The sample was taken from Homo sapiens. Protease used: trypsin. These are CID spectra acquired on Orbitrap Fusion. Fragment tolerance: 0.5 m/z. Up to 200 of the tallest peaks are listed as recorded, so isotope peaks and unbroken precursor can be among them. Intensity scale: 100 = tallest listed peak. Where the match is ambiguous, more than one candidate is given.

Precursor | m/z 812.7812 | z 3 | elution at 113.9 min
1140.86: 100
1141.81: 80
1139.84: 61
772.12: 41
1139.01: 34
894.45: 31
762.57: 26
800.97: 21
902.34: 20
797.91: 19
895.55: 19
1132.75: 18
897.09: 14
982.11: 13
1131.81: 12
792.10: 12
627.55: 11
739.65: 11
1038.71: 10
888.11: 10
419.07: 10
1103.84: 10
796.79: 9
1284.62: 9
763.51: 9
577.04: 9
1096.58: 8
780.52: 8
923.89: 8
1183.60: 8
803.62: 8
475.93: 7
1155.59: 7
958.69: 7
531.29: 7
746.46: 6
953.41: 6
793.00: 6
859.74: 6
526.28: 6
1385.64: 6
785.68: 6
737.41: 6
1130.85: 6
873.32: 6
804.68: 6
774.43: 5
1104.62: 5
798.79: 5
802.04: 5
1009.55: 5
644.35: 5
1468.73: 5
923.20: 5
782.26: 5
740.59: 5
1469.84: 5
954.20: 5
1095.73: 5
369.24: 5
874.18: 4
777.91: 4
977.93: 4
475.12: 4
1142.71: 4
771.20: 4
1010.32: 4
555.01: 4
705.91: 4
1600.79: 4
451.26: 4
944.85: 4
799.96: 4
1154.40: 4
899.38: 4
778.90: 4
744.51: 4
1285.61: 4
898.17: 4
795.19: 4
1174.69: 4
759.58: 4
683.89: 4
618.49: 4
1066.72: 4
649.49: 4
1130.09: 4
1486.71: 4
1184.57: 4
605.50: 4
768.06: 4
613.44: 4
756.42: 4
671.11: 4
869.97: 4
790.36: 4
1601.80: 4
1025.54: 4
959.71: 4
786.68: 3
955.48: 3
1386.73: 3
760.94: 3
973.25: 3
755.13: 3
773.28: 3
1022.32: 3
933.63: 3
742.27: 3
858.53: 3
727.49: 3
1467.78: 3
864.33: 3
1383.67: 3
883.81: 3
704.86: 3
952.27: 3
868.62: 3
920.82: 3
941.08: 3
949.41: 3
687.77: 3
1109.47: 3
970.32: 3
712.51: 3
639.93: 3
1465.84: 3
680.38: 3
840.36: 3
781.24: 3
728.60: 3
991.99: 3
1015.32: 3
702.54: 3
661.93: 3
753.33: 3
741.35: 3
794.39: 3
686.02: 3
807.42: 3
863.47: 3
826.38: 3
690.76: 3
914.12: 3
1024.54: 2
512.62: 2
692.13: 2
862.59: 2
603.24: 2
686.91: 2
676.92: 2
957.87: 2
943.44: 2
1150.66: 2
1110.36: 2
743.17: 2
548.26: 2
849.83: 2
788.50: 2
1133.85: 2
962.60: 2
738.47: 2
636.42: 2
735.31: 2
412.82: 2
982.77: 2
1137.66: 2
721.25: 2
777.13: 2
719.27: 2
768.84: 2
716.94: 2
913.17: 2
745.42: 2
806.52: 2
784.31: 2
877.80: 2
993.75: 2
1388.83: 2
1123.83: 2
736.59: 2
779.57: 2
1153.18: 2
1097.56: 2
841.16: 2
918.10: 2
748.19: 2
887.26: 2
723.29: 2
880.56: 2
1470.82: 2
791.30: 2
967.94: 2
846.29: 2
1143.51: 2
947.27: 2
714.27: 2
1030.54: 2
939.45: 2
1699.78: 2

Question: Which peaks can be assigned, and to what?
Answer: y4+ 531.29, y5+ +I 644.35, y6+ +Y 807.42, y7+ +S 894.45, y8+ +D 1009.55, y9+ +S 1096.58, y10+ +S 1183.60, y11+ +T 1284.62, y12+ +T 1385.64, y13+ +T 1486.71, y14+ +N 1600.79, y14++ 800.97, y15+ +V 1699.78, b2++ +[+304.2071]-K[+304.2071]V 419.07, b5++ +NTT 577.04, b6++ +T 627.55, b9++ +SSD 772.12, b11++ +SY 897.09, b13++ +IG 982.11, b14++ +L 1038.71, b15++ +W 1131.81, y14-H2O++ 792.10, b11-H2O++ 888.11, y7+ isotope 895.55, y9+ isotope 1097.56, y10+ isotope 1184.57, y11+ isotope 1285.61, y12+ isotope 1386.73, y14+ isotope 1601.80

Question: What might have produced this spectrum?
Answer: [+304.2071]-K[+304.2071]VNTTTSSDSYIGLWR, very high, 99%

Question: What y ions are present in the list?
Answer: y4, y5, y6, y7, y8, y9, y10, y11, y12, y13, y14 and y15.

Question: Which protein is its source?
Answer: Protein furry homolog-like (FRYL, O94915), residues 850 to 865.

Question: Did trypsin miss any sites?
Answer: After K1; 1 in total.